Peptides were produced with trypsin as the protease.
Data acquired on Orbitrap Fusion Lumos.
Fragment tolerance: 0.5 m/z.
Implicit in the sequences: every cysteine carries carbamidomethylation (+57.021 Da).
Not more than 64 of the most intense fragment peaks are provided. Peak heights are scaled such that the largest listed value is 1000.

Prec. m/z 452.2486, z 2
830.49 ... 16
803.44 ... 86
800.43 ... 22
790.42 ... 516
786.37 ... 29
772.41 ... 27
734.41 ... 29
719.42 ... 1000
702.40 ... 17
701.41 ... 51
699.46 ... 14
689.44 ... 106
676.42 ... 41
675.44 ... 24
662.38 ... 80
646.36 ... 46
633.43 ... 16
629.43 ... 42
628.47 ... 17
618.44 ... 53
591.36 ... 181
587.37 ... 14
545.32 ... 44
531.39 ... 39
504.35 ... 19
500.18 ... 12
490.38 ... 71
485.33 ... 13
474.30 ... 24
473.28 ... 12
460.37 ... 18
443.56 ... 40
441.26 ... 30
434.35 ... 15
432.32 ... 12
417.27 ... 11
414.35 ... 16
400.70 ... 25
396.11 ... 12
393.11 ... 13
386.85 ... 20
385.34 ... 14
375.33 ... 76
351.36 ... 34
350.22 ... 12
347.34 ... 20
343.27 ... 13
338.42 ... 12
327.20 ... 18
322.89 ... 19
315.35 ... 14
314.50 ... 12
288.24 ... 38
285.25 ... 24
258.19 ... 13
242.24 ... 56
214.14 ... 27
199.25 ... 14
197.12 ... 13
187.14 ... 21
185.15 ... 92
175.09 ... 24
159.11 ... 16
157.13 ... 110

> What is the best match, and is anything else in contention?
LAGATDSIR (99%)

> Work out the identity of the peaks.
175.09 [y1], 288.24 [y2], 375.33 [y3], 490.38 [y4], 591.36 [y5], 662.38 [y6], 719.42 [y7], 790.42 [y8], 185.15 [b2], 242.24 [b3], 772.41 [y8-H2O], 214.14 [a3], 285.25 [a4], 157.13 [y1-H2O or a2]

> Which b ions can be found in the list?
b2 and b3.

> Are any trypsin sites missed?
No site was missed.

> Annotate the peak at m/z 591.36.
The ion y5 accounts for m/z 591.36: the last 5 residues (TDSIR), charge 1+.

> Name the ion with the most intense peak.
That peak, m/z 719.42, is y7: the last 7 residues (GATDSIR), charge 1+.